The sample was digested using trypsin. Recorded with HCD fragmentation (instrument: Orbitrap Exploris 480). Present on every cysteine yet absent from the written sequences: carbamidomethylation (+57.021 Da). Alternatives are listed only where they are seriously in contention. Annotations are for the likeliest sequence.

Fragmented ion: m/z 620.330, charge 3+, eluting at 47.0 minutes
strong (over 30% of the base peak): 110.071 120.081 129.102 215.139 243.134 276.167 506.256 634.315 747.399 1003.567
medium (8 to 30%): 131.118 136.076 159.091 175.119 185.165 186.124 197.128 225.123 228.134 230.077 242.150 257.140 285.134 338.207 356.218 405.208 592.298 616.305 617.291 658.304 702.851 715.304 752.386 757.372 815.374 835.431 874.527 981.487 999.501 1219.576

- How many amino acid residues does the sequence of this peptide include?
  16 residues in total.

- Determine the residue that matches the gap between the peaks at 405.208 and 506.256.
  Between the peaks lies a gap of 101.048, matching threonine (T), for which the residue mass is 101.048.

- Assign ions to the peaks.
  175.119 (y1), 276.167 (y2), 405.208 (y3), 506.256 (y4), 634.315 (y5), 747.399 (y6), 1219.576 (y10), 702.851 (y12++), 752.386 (y13++), 243.134 (b2), 356.218 (b3), 999.501 (b9), 616.305 (y5-H2O), 617.291 (y5-NH3), 225.123 (b2-H2O), 338.207 (b3-H2O), 981.487 (b9-H2O), 215.139 (a2), 186.124 (internal GK), 242.150 (internal LQ)

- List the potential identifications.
  * ELLVGKDDELLQTETR: 0.99

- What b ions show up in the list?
  b2, b3 and b9.

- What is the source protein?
  NAD(P)-binding domain-containing protein (LOC100794855, C6THR8, Glycine max), residues 264 to 279 (other genes whose proteins hold it: 1).